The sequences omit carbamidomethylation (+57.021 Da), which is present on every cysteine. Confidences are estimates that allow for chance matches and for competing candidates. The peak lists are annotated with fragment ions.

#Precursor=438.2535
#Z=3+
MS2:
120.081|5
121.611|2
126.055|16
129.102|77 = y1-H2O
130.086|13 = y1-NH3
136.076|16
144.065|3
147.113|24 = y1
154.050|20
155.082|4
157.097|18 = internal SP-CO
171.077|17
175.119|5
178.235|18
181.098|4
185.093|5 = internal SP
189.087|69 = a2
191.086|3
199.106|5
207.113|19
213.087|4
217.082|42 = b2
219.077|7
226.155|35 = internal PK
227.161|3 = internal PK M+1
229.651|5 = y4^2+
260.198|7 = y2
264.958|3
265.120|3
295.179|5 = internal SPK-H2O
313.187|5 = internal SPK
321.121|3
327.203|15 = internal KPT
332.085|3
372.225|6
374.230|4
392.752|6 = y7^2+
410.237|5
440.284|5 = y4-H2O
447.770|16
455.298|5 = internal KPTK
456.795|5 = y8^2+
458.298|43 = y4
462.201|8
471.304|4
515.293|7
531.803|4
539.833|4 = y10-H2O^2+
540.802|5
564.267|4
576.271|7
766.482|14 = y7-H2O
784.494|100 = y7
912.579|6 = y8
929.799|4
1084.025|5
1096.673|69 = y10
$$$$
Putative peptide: SESPKPTKPTLK, high
PTMs: none | Molecular formula: C58H101N15O19 | Calculated mass: 1311.7398 Da | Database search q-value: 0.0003 | Protein: DNA polymerase (LOC113492873, A0A7E5VDK4) | Protein positions: 230-241 | Protein's organism: Trichoplusia ni | Neutral mass: 1311.739 Da | Order taken from the database: S1-E2, S3-P4, P6-K8, P9-T10

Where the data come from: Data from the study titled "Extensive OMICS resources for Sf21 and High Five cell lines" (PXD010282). Species in the dataset: Spodoptera frugiperda and Trichoplusia ni. Conditions of this sample: strain: High Five; material: cells; extract: tryptic peptides, high pH reversed-phase prefractionated; method: MaxQuant Andromeda peak list, HCD FTMS. Digested with trypsin. Fragments with a clear isotope pattern were recalculated as singly charged ions.